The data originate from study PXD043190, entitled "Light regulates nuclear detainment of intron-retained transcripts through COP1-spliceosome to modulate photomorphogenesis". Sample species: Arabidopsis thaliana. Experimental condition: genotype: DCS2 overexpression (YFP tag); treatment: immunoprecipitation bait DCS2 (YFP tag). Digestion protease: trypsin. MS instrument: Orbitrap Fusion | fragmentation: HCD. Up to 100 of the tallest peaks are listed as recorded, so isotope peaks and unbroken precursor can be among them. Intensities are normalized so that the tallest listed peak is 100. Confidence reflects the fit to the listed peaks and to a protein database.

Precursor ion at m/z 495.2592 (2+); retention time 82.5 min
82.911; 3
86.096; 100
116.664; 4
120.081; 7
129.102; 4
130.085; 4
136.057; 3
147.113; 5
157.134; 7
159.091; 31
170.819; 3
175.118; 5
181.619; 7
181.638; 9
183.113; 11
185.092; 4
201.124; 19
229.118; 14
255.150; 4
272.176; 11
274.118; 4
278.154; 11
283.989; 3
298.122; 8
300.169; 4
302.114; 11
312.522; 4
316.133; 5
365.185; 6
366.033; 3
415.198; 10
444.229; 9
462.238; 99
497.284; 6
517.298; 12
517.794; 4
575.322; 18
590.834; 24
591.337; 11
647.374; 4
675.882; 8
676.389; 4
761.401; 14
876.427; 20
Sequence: IDWIPSMK (0.99)
Calculated monoisotopic mass: 988.5052 Da; Error: -1.4 ppm; Intensity explained: 74%; Bond coverage: 7 of 7; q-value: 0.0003
What each peak is: 86.096 immonium L/I; 129.102 y1-H2O; 130.085 y1-NH3; 147.113 y1; 159.091 immonium W; 185.092 int PS; 201.124 a2; 229.118 b2; 272.176 int WI-CO; 274.118 int DW-CO; 278.154 y2; 298.122 int PSM-H2O; 300.169 int WI; 302.114 int DW; 316.133 int PSM; 365.185 y3; 415.198 b3; 444.229 y4-H2O; 462.238 y4; 575.322 y5; 761.401 y6; 876.427 y7